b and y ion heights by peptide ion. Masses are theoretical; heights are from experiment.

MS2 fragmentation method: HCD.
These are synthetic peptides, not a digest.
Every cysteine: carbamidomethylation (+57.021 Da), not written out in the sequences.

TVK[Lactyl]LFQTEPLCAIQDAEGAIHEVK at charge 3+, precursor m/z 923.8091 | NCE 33
147.113 <78> y(1)
201.123 <48> b(2)
313.187 <23> y(5)^2
375.224 <18> y(3)
401.239 <100> b(3)
512.283 <44> y(4)
514.324 <29> b(4)
625.367 <34> y(5)
753.425 <22> y(7)
953.505 <39> y(9)
990.988 <41> y(18)^2
1068.532 <46> y(10)
1196.591 <83> y(11)
1309.675 <26> y(12)
1380.712 <31> y(13)

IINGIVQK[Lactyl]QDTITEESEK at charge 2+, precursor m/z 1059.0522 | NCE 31
147.113 <38> y(1)
227.175 <20> b(2)
276.155 <7> y(2)
341.218 <31> b(3)
363.187 <100> y(3)
398.240 <95> b(4)
511.324 <17> b(5)
610.392 <3> b(6)
621.273 <14> y(5)
722.320 <38> y(6)
754.360 <4> y(12)^2
835.404 <2> y(7)
877.962 <10> b(15)^2
888.947 <13> y(15)^2
936.452 <23> y(8)
938.567 <10> b(8)
1002.510 <6> y(17)^2
1051.479 <23> y(9)
1179.538 <46> y(10)
1379.654 <53> y(11)
1507.712 <57> y(12)
1606.781 <29> y(13)
1776.886 <25> y(15)

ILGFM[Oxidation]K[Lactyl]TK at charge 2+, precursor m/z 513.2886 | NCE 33
147.113 <7> y(1)
227.175 <22> b(2)
248.160 <11> y(2)
284.197 <4> b(3)
371.694 <3> y(5)^2
448.277 <14> y(3)
456.747 <7> y(7)^2
578.301 <1> b(5)
595.312 <11> y(4)
742.380 <8> y(5)
799.402 <100> y(6)
912.486 <27> y(7)

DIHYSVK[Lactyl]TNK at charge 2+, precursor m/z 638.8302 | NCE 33
147.113 <78> y(1)
229.118 <18> b(2)
261.156 <34> y(2)
362.203 <30> y(3)
366.177 <95> b(3)
508.756 <5> b(8)^2
524.775 <95> y(8)^2
529.241 <23> b(4)
562.320 <25> y(4)
581.317 <22> y(9)^2
616.273 <17> b(5)
661.388 <18> y(5)
715.341 <6> b(6)
748.420 <72> y(6)
911.483 <100> y(7)
915.457 <13> b(7)
1048.542 <22> y(8)
1130.548 <18> b(9)

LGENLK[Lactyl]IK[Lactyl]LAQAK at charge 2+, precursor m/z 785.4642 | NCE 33
147.113 <20> y(1)
171.113 <15> b(2)
218.150 <25> y(2)
300.155 <11> b(3)
346.208 <19> y(3)
414.198 <27> b(4)
417.246 <45> y(4)
522.327 <7> y(8)^2
527.282 <18> b(5)
530.330 <38> y(5)
727.398 <16> b(6)
730.446 <89> y(6)
840.483 <7> b(7)
843.530 <100> y(7)
1040.599 <4> b(8)
1043.646 <92> y(8)
1156.730 <25> y(9)
1270.773 <15> y(10)
1399.816 <3> y(11)
1456.837 <5> y(12)

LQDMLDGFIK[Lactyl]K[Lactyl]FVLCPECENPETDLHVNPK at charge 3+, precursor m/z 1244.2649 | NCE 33
147.113 <30> y(1)
242.150 <53> b(2)
244.166 <51> y(2)
357.177 <100> b(3)
358.208 <41> y(3)
594.336 <29> y(5)
707.420 <37> y(6)
923.495 <25> y(8)
1149.590 <51> y(10)

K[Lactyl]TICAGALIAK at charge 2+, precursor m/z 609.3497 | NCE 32
147.113 <100> y(1)
218.150 <13> y(2)
302.171 <29> b(2)
331.234 <5> y(3)
415.255 <7> b(3)
444.318 <7> y(4)
572.377 <2> y(6)
575.286 <2> b(4)
643.414 <10> y(7)

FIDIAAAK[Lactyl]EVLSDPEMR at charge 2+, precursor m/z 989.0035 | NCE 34
175.119 <10> y(1)
261.160 <12> b(2)
306.159 <17> y(2)
376.187 <33> b(3)
489.271 <3> b(4)
532.255 <100> y(4)
560.308 <2> b(5)
631.345 <2> b(6)
647.282 <4> y(5)
702.382 <2> b(7)
734.314 <14> y(6)
847.398 <12> y(7)
946.466 <12> y(8)
1075.509 <16> y(9)
1275.625 <15> y(10)
1346.662 <19> y(11)
1417.699 <14> y(12)
1488.736 <16> y(13)
1716.847 <2> y(15)

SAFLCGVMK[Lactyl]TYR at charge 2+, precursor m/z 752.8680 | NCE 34
159.076 <18> b(2)
175.119 <20> y(1)
306.145 <65> b(3)
338.182 <11> y(2)
419.229 <8> b(4)
439.230 <18> y(3)
636.281 <1> b(6)
639.346 <19> y(4)
770.387 <52> y(5)
869.455 <17> y(6)
926.476 <100> y(7)

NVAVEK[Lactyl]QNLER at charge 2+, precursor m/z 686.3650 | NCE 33
175.119 <51> y(1)
214.119 <64> b(2)
285.156 <47> b(3)
304.162 <9> y(2)
384.224 <10> b(4)
430.235 <12> y(6)^2
531.289 <13> y(4)
659.347 <22> y(5)
859.463 <45> y(6)
988.506 <77> y(7)
1087.574 <61> y(8)
1158.611 <100> y(9)

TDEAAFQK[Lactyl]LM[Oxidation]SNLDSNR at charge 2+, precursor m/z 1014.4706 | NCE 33
175.119 <74> y(1)
217.082 <90> b(2)
289.162 <11> y(2)
346.124 <68> b(3)
376.194 <100> y(3)
417.162 <47> b(4)
488.199 <34> b(5)
491.221 <46> y(4)
604.305 <24> y(5)
635.267 <12> b(6)
718.348 <29> y(6)
805.380 <82> y(7)
806.393 <19> y(13)^2
952.415 <58> y(8)
963.442 <12> b(8)
1065.499 <78> y(9)
1265.615 <53> y(10)
1393.674 <29> y(11)
1540.742 <30> y(12)
1611.780 <14> y(13)

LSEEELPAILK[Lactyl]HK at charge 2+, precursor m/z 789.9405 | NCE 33
147.113 <20> y(1)
201.123 <15> b(2)
284.172 <21> y(2)
330.166 <6> b(3)
439.777 <5> y(7)^2
459.209 <7> b(4)
484.288 <24> y(3)
496.319 <1> y(8)^2
588.251 <15> b(5)
597.372 <17> y(4)
710.456 <10> y(5)
781.493 <7> y(6)
878.546 <100> y(7)
991.630 <13> y(8)
1120.672 <4> y(9)
1249.715 <4> y(10)